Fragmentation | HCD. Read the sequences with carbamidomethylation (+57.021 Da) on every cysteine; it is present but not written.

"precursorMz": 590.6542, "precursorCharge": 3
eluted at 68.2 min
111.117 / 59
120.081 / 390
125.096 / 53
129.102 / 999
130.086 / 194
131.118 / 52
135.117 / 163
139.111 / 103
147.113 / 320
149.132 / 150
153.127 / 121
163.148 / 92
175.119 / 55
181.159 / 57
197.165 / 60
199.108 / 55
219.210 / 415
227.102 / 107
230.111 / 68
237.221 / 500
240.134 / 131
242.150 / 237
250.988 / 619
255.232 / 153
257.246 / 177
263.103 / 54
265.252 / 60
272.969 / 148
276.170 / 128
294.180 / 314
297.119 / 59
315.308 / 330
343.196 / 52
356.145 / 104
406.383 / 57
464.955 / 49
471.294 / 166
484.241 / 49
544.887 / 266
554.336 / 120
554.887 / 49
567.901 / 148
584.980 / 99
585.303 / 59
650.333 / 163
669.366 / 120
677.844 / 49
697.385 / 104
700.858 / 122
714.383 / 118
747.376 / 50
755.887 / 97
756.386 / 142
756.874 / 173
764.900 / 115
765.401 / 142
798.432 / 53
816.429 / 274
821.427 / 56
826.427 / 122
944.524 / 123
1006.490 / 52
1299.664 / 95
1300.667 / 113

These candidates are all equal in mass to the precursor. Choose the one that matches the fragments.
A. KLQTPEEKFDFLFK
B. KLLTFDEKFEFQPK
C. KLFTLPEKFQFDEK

A.

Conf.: secure
Annotation: {"immonium F": 120.081, "y1-H2O": 129.102, "y1-NH3": 130.086, "y1": 147.113, "y2-H2O": 276.170, "y2": 294.180, "internal-LQT": 343.196, "internal-PEE": 356.145, "b4": 471.294, "internal-PEEK": 484.241, "y4": 554.336, "precursor-NH3+++": 584.980, "y10++": 650.333, "y5": 669.366, "b6": 697.385, "y11++": 700.858, "y12-H2O++": 755.887, "y12-NH3++": 756.386, "y12++": 764.900, "y12++ iso1": 765.401, "y6-H2O": 798.432, "y6": 816.429, "y13++": 821.427, "b7": 826.427, "y7": 944.524, "y10": 1299.664, "y10 iso1": 1300.667}